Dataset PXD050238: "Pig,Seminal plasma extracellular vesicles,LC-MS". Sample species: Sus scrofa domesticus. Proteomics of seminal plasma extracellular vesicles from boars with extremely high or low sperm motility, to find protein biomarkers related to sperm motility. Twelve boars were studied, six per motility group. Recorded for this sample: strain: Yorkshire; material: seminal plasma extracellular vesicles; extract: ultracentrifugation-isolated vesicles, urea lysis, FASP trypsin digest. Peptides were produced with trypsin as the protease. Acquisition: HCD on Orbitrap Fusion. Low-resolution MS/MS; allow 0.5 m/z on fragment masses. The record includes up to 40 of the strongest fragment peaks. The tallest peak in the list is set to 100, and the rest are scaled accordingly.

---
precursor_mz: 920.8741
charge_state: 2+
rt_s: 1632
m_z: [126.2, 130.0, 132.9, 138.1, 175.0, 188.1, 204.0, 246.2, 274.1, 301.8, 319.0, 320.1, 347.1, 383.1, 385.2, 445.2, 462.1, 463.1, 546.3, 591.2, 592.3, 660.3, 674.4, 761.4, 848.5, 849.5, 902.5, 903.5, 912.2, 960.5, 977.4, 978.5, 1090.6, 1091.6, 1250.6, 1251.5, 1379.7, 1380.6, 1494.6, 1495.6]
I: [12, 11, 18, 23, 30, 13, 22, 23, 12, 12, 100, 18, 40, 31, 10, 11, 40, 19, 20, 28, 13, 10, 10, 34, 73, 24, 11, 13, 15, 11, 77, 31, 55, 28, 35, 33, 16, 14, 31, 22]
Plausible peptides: {"C[+57.0215]WDEC[+57.0215]LESSQYHAR": 0.99}
Modified residues: carbamidomethylation on C1 and carbamidomethylation on C5; Monoisotopic mass: 1839.7305 Da; Mass error: +1.7 ppm; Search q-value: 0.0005; Precursor neutral mass: 1839.734 Da
Explained peaks: a2 319.0, y8 977.4, y7 848.5, y9 1090.6, b2 347.1, b3 462.1, y10 1250.6, y6 761.4, y10+i 1251.5, y12 1494.6, y3 383.1, y8+i 978.5, y1 175.0, y9+i 1091.6, b4 591.2, y7+i 849.5, y2 246.2, y12+i 1495.6, y4 546.3, a1 132.9, y11 1379.7, p-H2O²⁺ 912.2, y11+i 1380.6, b4+i 592.3, b3-NH3 445.2, y8-NH3 960.5, y5 674.4